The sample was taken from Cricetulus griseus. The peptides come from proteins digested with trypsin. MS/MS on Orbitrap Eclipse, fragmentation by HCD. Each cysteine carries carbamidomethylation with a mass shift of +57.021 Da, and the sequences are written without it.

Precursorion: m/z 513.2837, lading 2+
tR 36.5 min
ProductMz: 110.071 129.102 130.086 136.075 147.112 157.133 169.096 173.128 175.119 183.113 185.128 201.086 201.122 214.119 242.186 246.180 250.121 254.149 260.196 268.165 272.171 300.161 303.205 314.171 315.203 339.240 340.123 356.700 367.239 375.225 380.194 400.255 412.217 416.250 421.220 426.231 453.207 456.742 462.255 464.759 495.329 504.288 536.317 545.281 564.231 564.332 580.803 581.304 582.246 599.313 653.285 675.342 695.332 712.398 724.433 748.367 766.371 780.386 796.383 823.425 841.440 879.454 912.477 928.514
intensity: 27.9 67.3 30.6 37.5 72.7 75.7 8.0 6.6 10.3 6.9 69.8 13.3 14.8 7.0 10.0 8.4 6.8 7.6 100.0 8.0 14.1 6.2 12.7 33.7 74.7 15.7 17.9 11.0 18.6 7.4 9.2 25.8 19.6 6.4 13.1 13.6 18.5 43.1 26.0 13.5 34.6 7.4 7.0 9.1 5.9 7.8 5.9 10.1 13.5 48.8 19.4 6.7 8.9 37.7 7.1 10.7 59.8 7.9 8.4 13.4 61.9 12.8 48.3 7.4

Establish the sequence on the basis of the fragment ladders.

Precursor m/z 513.2837 at 2+ works out to 1024.553 Da neutral mass.

From the C-terminus, the y series, with water plus one proton (19.018) as its origin:
y1 147.112: +128.094 = K
y2 260.196: +113.084 = L/I
y3 375.225: +115.029 = D
y4 462.255: +87.030 = S
y5 599.313: +137.058 = H
y6 712.398: +113.085 = L/I
y7 841.440: +129.042 = E
y8 912.477: +71.037 = A
From the end of the y ladder to the whole peptide (MH+): 113.08 = L/I

Reading the b ions from the N-terminus, with a proton (1.007) as the start:
b2 185.128: +184.121 = a mass that would fit A + L/I
b3 314.171: +129.043 = E
b? 766.371: +452.200 = an unresolved gap
b? 879.454: +113.083 = L/I
Mass difference, last b ion to MH+ minus H2O: 128.10 = K

The match is the peptide LAELHSDLK. Its calculated mass is 1024.555 Da. The ladders do not distinguish L from I.

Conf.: almost certain, 99%
Annotated peaks: {"110.07": "imm(H)", "129.10": "y1-H2O", "130.09": "y1-NH3", "147.11": "y1", "157.13": "a2", "185.13": "b2", "201.09": "int AE", "242.19": "y2-H2O", "260.20": "y2", "300.16": "y5(2+)", "314.17": "b3", "340.12": "int HSD", "356.70": "y6(2+)", "375.23": "y3", "380.19": "int ELH", "412.22": "y7-H2O(2+)", "421.22": "y7(2+)", "453.21": "int LHSD", "456.74": "y8(2+)", "462.26": "y4", "581.30": "y5-H2O", "599.31": "y5", "712.40": "y6", "748.37": "b7-H2O", "766.37": "b7", "823.43": "y7-H2O", "841.44": "y7", "879.45": "b8", "912.48": "y8"}